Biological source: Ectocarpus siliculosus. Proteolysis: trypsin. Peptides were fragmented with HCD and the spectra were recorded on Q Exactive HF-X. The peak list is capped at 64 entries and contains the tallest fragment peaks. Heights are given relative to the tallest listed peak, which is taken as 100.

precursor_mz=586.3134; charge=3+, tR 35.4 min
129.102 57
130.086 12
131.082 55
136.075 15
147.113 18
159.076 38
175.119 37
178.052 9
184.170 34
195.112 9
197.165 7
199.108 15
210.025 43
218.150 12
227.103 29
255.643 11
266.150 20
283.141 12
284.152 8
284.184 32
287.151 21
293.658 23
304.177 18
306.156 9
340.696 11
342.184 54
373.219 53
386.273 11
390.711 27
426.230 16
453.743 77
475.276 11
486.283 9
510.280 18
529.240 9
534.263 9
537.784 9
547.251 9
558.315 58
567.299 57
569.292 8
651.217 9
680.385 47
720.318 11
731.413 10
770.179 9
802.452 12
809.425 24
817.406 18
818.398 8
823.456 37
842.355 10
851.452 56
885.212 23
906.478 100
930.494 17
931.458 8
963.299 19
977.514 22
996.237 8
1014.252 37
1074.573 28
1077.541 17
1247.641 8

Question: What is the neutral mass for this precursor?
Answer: 1755.918 Da = 3 × (m/z − 1.00728).

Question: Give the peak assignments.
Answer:
175.119: y1+
373.219: y3+
510.280: y4+
255.643: y4++
567.299: y5+
284.152: y5++
680.385: y6+
340.696: y6++
809.425: y7+
906.478: y8+
453.743: y8++
977.514: y9+
1074.573: y10+
537.784: y10++
304.177: b2+
293.658: b5++
342.184: b6++
390.711: b7++
851.452: b8+
426.230: b8++
1077.541: b10+
1247.641: b12+
287.151: b2-NH3+
930.494: b9-H2O+
823.456: a8+
195.112: int PP
199.108: int PT
227.103: int PE
266.150: int PPA
283.141: int PGQ
534.263: int PELGH

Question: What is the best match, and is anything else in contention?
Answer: FRPGQPPAPELGHPTR, very high, 99%

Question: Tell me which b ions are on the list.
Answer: b2, b5, b6, b7, b8, b10 and b12.

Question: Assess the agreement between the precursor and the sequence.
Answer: m/z calculated: 586.3129. Resulting error: +0.8 ppm.

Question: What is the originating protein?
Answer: Rab GDP dissociation inhibitor (GDIC1, D8LRP8), residues 84 to 99.

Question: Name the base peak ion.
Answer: m/z 906.478: y8+, the last 8 residues (PELGHPTR), charge 1+.